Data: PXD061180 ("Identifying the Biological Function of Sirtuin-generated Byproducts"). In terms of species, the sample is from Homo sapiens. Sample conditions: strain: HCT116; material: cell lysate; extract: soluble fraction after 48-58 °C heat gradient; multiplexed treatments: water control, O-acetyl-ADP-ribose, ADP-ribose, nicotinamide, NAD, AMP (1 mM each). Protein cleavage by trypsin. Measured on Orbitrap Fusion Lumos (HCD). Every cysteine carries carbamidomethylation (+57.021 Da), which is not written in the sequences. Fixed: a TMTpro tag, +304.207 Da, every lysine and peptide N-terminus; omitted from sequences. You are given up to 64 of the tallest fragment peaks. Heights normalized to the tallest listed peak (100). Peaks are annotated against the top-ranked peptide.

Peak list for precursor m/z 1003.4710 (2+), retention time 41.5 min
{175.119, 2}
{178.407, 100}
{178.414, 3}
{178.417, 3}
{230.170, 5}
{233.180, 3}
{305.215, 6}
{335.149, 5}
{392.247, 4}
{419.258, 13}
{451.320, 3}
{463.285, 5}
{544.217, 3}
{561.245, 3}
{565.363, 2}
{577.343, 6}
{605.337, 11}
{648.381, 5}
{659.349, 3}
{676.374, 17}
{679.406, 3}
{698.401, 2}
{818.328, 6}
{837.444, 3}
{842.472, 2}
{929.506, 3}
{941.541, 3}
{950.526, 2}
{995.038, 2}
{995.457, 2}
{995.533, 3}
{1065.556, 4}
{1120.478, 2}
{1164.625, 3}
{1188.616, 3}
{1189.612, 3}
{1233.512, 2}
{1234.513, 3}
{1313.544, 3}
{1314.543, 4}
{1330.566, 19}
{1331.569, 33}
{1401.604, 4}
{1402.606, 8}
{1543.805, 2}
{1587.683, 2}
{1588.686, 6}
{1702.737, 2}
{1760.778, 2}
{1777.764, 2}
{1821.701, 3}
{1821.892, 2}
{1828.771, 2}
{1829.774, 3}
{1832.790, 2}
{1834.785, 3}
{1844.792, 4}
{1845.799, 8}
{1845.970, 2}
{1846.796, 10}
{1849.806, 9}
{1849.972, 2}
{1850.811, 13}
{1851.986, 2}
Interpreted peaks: y1 = 175.119, y2 = 335.149, y4 = 561.245, y6 = 818.328, y11 = 1233.512, y12 = 1330.566, y13 = 1401.604, y14 = 1587.683, b1 = 419.258, b2 = 605.337, b3 = 676.374, b9 = 1188.616, y4-NH3 = 544.217, y12-NH3 = 1313.544, b3-NH3 = 659.349, a2 = 577.343, a3 = 648.381, tag ion = 305.215, b9 13C = 1189.612, y12-NH3 13C = 1314.543
Peptide: NWAPGGGPFPCPECR, confident
Modified residues: only the fixed ones; Molecular formula: C82[13C]7H129N23[15N]2O24S2; Matched intensity: 29%; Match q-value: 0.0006; Protein match: E3 ubiquitin-protein ligase TRIM4 (TRIM4, Q9C037); Taxon: Homo sapiens; Observed mass: 2004.927 Da